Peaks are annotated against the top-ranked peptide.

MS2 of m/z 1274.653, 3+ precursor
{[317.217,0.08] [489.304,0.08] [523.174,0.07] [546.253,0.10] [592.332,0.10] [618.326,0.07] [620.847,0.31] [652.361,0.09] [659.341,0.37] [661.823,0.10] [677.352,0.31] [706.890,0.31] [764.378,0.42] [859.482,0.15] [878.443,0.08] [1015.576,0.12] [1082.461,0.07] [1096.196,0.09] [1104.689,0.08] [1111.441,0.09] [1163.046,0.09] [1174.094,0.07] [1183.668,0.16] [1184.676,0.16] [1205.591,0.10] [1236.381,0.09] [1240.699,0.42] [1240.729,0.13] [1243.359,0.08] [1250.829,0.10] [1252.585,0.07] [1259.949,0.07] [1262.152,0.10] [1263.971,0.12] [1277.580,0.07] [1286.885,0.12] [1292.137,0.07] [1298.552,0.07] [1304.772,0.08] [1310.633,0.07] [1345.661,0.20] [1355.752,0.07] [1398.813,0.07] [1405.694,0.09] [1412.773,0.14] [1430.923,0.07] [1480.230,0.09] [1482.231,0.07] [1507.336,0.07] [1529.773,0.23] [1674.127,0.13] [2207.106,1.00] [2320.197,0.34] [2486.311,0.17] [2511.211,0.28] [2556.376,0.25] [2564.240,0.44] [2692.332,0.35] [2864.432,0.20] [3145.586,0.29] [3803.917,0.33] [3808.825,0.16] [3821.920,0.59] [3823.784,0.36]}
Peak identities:
489.304: y4
859.482: y8
1015.576: y10 +GV
1183.668: y12 +PA
592.332: y12 2+
1240.699: y13 +G
620.847: y13 2+
1412.773: y15 +TA
706.890: y15 2+
2207.106: y21
2320.197: y22 +L
2692.332: y25 +EDQ
1529.773: y29 2+
3145.586: y30 +S
677.352: b6
764.378: b7 +S
2511.211: b22
546.253: b5-H2O
659.341: b6-H2O
2564.240: b23-H2O
3821.920: precursor
1184.676: y12 isotope
Best match: DFSLTISPVAVEDQLPFYC[Carbamidomethyl]QVTAGPAGVGEAITQLK (prob. 0.90)
Molecular formula: C172H269N41O55S
Intensity explained: 59%
Bonds covered: 12 of 35
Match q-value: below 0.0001
Neutral mass: 3820.937 Da
Order not fixed by the main ion series: D1-I6, P8-V11, E12-Q14, P16-V21, P25-A26, G27-V28, G29-I32, T33-K36

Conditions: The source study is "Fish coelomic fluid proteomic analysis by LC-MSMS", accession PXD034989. Enzymatic digestion was performed using trypsin. Spectra from timsTOF Pro.